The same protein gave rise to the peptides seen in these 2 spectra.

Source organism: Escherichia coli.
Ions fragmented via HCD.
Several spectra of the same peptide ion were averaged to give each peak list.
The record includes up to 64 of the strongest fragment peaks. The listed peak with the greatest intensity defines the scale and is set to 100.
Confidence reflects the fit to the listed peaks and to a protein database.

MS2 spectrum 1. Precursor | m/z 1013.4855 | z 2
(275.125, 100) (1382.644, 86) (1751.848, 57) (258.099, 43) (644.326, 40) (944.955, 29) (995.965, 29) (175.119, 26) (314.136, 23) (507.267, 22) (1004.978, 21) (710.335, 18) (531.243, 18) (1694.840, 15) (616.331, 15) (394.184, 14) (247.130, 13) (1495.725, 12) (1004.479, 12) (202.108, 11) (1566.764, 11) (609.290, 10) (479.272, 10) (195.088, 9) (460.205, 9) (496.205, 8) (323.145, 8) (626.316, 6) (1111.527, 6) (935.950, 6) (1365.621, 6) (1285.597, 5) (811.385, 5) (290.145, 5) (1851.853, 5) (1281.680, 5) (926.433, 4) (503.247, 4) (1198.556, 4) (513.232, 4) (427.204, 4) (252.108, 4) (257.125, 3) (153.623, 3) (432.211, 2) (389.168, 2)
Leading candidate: HHGGAALPSSSVNTPWHDR, 99%
Peak labels: y1 at 175.12; int. HG at 195.09; a2 at 247.13; int. HGG at 252.11; int. GGAA at 257.13; b2 at 275.13; y2 at 290.15; b3-H2O at 314.14; int. HGGA at 323.15; b4 at 389.17; y3 at 427.20; a5 at 432.21; b5 at 460.21; a6 at 503.25; b6-H2O at 513.23; b6 at 531.24; a7 at 616.33; b7-H2O at 626.32; b7 at 644.33; y5 at 710.34; y6 at 811.39; b18++ at 926.43; y18-H2O++ at 935.95; y18++ at 944.96; precursor-H2O++ at 1004.48; precursor-NH3++ at 1004.98; y9 at 1111.53; y10 at 1198.56; y11 at 1285.60; y12-NH3 at 1365.62; y12 at 1382.64; y13 at 1495.73; y14 at 1566.76; y17 at 1751.85; b18 at 1851.85

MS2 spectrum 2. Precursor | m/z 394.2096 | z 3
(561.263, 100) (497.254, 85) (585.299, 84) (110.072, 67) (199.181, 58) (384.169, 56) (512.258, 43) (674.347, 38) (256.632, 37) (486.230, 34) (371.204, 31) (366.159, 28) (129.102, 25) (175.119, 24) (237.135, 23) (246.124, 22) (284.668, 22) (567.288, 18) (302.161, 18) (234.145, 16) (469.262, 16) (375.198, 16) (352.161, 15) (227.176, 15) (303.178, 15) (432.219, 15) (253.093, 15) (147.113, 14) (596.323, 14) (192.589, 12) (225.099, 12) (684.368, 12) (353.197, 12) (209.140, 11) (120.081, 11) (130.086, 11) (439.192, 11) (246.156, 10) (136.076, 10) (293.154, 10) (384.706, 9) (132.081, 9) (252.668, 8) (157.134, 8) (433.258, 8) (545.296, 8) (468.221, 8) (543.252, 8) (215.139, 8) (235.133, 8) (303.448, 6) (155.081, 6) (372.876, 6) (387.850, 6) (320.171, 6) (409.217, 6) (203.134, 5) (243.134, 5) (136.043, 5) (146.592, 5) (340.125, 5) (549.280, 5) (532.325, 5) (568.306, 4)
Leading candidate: HVM[+15.9949]LVVDHSK, 99%
Peak labels: imm(H) at 110.07; y1-H2O at 129.10; y1-NH3 at 130.09; y1 at 147.11; b3++ at 192.59; a2 at 209.14; int. HS at 225.10; y2 at 234.15; b2 at 237.14; int. DH at 253.09; y5++ at 293.15; b3-CH4SO at 320.17; int. DHS at 340.13; int. VDH at 352.16; y3-H2O at 353.20; b3-H2O at 366.16; y3 at 371.20; precursor-CH4SO+++ at 372.88; b3 at 384.17; b4-CH4SO at 433.26; int. VDHS at 439.19; y4-H2O at 468.22; a4 at 469.26; y4 at 486.23; b4 at 497.25; b5-CH4SO at 532.33; y5-H2O at 567.29; y5 at 585.30; b5 at 596.32; y6 at 684.37

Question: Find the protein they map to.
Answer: Glycerol-3-phosphate regulon repressor (glpR, P0ACL0).

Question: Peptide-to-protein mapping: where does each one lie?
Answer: HHGGAALPSSSVNTPWHDR (52-70), HVMLVVDHSK (201-210).

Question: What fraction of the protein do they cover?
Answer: 29 of 252 residues, which is 12%.